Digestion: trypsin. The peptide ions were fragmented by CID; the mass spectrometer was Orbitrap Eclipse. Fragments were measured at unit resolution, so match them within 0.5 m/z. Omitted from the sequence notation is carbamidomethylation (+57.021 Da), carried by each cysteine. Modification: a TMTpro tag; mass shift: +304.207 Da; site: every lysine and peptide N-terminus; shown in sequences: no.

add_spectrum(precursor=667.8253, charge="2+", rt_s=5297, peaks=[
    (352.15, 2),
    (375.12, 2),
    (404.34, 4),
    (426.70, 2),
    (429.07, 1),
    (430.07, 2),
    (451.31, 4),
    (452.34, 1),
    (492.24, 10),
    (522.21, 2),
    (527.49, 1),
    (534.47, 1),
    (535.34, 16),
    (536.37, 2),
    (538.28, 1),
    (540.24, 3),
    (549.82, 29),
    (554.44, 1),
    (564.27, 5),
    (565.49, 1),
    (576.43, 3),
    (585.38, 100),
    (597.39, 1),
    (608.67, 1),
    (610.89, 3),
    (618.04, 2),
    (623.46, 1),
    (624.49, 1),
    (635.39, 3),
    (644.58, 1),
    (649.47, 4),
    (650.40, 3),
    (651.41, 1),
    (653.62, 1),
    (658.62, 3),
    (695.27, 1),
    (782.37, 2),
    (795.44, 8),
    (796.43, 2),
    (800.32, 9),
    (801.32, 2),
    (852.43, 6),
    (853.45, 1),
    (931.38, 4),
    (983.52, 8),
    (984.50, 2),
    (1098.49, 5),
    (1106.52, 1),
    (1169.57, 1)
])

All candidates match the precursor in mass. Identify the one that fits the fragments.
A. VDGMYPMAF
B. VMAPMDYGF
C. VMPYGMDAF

C (VMPYGMDAF). A count of matched b and y ions gives 5 for A, 5 for B and 11 for C.

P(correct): 99%
What each peak is: 352.15: y(3), 404.34: b(1), 535.34: b(2), 536.37: b(2) isotope, 540.24: y(5), 782.37: y(7)-H2O, 795.44: b(4), 796.43: b(4) isotope, 800.32: y(7), 801.32: y(7) isotope, 852.43: b(5), 853.45: b(5) isotope, 931.38: y(8), 983.52: b(6), 984.50: b(6) isotope, 1098.49: b(7)